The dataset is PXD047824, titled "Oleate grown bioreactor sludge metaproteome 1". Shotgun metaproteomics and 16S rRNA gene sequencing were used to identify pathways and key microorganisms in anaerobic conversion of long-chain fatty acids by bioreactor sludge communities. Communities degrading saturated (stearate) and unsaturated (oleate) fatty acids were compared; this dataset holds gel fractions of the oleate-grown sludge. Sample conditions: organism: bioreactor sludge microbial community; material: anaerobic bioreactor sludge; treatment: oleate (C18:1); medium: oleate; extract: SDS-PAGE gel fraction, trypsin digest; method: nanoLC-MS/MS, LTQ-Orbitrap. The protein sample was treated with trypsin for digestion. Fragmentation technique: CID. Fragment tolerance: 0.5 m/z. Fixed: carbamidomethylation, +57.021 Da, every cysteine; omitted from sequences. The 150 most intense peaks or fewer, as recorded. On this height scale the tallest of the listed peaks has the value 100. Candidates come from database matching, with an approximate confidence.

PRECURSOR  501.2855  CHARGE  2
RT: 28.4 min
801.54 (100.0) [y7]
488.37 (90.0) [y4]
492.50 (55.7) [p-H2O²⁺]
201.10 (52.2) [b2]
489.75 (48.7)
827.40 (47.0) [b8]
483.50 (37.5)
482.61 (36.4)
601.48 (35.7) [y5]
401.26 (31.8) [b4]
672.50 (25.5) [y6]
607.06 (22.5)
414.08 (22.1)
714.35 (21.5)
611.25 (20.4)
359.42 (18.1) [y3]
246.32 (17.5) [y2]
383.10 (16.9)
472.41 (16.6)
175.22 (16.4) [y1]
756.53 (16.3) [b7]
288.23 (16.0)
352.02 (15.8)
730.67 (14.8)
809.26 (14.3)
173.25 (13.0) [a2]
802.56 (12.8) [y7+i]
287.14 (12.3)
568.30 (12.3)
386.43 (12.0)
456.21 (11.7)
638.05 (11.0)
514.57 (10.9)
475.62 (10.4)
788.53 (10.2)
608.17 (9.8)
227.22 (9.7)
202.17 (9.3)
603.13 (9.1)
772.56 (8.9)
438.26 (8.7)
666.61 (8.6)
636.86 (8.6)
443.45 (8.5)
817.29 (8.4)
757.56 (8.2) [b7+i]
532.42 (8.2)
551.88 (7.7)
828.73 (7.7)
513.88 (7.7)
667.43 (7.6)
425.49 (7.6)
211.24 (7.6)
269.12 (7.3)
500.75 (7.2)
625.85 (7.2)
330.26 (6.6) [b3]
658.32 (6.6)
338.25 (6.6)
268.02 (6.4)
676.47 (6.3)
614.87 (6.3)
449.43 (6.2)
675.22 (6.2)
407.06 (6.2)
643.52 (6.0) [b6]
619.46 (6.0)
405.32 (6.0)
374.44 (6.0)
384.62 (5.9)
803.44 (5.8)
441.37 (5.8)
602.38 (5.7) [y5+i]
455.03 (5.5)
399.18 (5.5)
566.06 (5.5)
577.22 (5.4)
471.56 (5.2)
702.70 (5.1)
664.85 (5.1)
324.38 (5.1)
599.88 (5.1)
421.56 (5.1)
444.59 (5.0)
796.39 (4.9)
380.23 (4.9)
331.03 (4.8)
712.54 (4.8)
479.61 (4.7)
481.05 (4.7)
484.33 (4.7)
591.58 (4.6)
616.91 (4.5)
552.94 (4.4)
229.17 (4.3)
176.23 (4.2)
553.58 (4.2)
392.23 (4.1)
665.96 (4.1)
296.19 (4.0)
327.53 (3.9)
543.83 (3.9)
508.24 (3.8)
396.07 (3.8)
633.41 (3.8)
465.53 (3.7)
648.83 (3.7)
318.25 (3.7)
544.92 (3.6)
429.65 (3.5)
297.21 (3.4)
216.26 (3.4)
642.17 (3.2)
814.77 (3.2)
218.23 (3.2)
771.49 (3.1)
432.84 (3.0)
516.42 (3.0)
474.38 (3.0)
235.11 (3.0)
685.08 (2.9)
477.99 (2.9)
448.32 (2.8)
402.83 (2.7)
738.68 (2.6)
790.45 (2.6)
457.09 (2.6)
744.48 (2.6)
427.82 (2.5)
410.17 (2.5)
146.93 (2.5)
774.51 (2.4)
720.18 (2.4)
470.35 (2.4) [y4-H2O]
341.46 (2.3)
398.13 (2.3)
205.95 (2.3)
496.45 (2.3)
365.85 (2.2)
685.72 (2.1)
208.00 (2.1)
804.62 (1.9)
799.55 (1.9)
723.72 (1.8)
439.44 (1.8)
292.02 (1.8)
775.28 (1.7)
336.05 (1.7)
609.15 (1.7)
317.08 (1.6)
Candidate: SLEALELAR (99%)
Theoretical neutral mass: 1000.5553 Da
Mass error: +1.1 ppm
Matched intensity: 38%
Cleavages seen: 7 of 8
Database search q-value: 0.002
Measured neutral mass: 1000.556 Da
Order not shown by the fragments: S1-L2